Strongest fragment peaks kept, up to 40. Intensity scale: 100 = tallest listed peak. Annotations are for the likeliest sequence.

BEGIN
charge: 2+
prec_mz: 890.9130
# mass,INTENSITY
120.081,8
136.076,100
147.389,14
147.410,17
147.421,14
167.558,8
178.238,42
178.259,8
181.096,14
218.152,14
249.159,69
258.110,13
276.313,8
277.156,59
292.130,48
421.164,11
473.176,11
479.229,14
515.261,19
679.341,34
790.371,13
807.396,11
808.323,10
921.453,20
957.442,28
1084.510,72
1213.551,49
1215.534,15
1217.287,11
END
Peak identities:
136.076	imm Y
1084.510	y9
249.159	a2
277.156	b2
1213.551	y10
292.130	int YQ
679.341	y6
921.453	y8
218.152	y2
790.371	y7-NH3
258.110	int QE
807.396	y7
120.081	imm F
Proposed peptides: {"LYYQEYNQNFAEAK": "99%"}
Calculated monoisotopic mass: 1779.8104 Da
Intensity explained: 68%
Backbone bonds with an ion: 7 of 13
Source protein: Histone-lysine N-methyltransferase PRDM9-like (LOC113499065, A0A7E5W3M4)
Protein positions: 375-388
Taxon: Trichoplusia ni
Measured neutral mass: 1779.811 Da
Order taken from the database: L1-Y2, Y3-Q4, N9-E12, A13-K14

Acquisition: Species in the dataset: Spodoptera frugiperda and Trichoplusia ni. The sample: strain: High Five; material: cells; extract: tryptic peptides, high pH reversed-phase prefractionated; method: MaxQuant Andromeda peak list, HCD FTMS. The proteins had been digested by trypsin. Processing: isotope clusters collapsed and converted to charge 1; other peaks left as measured.